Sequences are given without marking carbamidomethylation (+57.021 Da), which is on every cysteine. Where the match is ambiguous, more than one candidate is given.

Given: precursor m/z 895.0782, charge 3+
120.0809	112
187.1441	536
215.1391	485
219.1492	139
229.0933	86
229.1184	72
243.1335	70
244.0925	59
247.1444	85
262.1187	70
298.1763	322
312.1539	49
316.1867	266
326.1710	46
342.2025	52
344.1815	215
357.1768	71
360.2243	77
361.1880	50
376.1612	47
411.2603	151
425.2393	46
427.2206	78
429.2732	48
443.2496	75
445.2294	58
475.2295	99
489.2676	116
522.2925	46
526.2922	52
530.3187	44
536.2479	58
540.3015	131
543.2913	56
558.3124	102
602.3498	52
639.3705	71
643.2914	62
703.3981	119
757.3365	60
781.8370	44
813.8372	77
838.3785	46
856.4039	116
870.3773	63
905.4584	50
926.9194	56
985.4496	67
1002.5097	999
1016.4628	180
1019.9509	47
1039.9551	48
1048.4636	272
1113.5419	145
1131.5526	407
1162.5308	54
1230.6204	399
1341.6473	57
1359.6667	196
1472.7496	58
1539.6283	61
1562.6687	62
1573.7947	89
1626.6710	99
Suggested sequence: VFNNIGADLLSGSESENREDGM[+15.9949]QGK
ID confidence: 0.90
Modified residues: oxidation on M22
Molecular formula: C109H175N33O44S
Calculated mass: 2682.2191 Da
Precursor error: -2.4 ppm
Matched intensity: 20%
Bond coverage: 10 of 24
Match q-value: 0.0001
Protein's organism: Mus musculus
Precursor neutral mass: 2682.213 Da
Order not shown by the fragments: V1-F2, A7-D8, G12-D20, G21-K25
Peak labels:
120.0809	F immonium
219.1492	a2
247.1444	b2
361.1880	b3
475.2295	b4
536.2479	y5
781.8370	y15-CH4SO^2+
813.8372	y15^2+
838.3785	y16-CH4SO^2+
870.3773	y16^2+
926.9194	y17^2+
1016.4628	y20-CH4SO^2+
1019.9509	y19^2+
1039.9551	y20-NH3^2+
1048.4636	y20^2+
1539.6283	y14
1562.6687	y15-CH4SO
1626.6710	y15
Probably co-isolated: TITLEVEPSDTIENVK/2 at m/z 894.46, with b2 215.1391, b3 316.1867, y3 360.2243, b4 429.2732, y4 489.2676, b5 558.3124, y5 602.3498, y6 703.3981, y8 905.4584, y9 1002.5097, y10 1131.5526, y11 1230.6204, y12 1359.6667, y13 1472.7496, y14 1573.7947

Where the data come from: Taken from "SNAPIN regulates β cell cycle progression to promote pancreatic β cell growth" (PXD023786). Origin (species): Mus musculus. Sample details: strain: Min6; material: pancreatic beta cell line cells; treatment: anti-Flag pull-down; extract: Flag immunoprecipitation eluate. Proteins were digested with trypsin. Fragmentation was carried out by HCD, with Orbitrap Fusion Lumos as the instrument.